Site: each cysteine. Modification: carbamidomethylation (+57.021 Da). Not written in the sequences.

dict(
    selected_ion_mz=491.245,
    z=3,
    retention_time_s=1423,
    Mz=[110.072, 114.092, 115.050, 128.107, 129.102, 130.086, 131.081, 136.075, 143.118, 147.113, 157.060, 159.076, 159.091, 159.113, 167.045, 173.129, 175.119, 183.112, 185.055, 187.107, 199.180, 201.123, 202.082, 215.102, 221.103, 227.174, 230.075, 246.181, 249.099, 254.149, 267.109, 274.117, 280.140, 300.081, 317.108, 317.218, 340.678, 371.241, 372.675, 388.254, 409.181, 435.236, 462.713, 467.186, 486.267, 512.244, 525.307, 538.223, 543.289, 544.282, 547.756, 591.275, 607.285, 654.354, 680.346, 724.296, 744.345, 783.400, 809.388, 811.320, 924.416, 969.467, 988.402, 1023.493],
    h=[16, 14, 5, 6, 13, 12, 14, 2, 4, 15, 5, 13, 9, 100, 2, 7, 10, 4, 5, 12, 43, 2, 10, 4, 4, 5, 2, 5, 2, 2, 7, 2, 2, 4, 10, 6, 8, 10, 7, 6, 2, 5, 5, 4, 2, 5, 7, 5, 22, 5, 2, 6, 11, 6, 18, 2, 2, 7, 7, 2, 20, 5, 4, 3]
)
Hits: {"IISAVDEHGDLM[Oxidation]R": "likely"}
Measured neutral mass: 1470.713 Da
Peak assignments:
175.119: y1
435.236: y3
607.285: y5
744.345: y6
372.675: y6++
988.402: y8
227.174: b2
371.241: y3-CH4SO
486.267: y4-CH4SO
543.289: y5-CH4SO
680.346: y6-CH4SO
340.678: y6-CH4SO++
809.388: y7-CH4SO
924.416: y8-CH4SO
199.180: a2
110.072: H immonium

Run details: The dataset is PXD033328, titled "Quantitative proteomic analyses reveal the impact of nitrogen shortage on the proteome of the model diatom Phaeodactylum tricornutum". The sample derives from Phaeodactylum tricornutum. Sample details: strain: Pt1 CCMP2561; material: cells; time: 7 days. Enzymatic digestion was performed using trypsin. Spectra were recorded on Q Exactive HF using HCD fragmentation.